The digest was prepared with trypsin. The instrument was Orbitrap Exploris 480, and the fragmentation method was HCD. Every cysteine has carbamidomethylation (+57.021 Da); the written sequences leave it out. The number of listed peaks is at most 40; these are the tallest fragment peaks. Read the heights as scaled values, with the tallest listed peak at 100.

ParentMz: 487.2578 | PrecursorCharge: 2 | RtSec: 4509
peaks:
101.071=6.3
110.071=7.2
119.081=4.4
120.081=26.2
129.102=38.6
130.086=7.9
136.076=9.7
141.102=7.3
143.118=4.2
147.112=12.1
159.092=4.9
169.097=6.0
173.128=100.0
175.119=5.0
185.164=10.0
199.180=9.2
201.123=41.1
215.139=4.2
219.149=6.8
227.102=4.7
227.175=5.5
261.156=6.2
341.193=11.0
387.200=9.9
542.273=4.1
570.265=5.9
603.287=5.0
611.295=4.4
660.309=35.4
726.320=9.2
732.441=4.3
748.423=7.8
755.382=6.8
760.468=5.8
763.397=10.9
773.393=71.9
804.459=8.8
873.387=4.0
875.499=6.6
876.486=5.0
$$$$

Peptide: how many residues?
9 residues in total.

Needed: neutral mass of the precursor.
Using (m/z − 1.00728) × 2, the mass is 972.501 Da.

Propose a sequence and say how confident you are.
TVLGFDHGK (0.99)

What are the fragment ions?
147.112 -> y1, 341.193 -> y3, 603.287 -> y5, 660.309 -> y6, 773.393 -> y7, 387.200 -> y7²⁺, 201.123 -> b2, 129.102 -> y1-H2O, 130.086 -> y1-NH3, 755.382 -> y7-H2O, 173.128 -> a2, 110.071 -> imm(H), 120.081 -> imm(F)

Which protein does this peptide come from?
Uncharacterized protein (DWZ95_11715, A0A3E4KTU7, Bacteroides intestinalis), residues 279 to 287 (not unique: other genes encoding it, 1).

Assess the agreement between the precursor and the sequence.
Theoretical m/z 487.2587; mass error -1.9 ppm.

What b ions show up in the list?
b2.